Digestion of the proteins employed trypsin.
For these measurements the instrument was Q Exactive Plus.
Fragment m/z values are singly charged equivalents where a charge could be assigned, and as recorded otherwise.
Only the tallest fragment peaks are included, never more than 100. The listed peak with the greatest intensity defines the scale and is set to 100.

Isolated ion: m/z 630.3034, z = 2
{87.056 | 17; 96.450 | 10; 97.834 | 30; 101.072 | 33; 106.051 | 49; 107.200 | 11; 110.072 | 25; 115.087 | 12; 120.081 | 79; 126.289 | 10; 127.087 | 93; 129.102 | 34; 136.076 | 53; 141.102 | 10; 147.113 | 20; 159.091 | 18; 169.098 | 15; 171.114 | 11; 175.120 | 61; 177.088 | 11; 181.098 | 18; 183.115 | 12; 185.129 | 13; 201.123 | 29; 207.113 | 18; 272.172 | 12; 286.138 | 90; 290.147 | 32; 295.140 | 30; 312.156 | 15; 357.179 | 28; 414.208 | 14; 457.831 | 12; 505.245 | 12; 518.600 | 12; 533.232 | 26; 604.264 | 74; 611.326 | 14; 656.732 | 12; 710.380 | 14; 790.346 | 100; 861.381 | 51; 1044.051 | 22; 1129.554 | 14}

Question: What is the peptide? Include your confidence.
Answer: IGDLAWAAGDS[Formyl]R, 0.90

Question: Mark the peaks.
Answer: 159.091 [imm. W], 171.114 [b2], 175.120 [y1], 286.138 [b3], 290.147 [y2], 357.179 [GDLA internal], 533.232 [y5], 604.264 [y6], 790.346 [y7], 861.381 [y8]

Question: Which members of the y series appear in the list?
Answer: y1, y2, y5, y6, y7 and y8.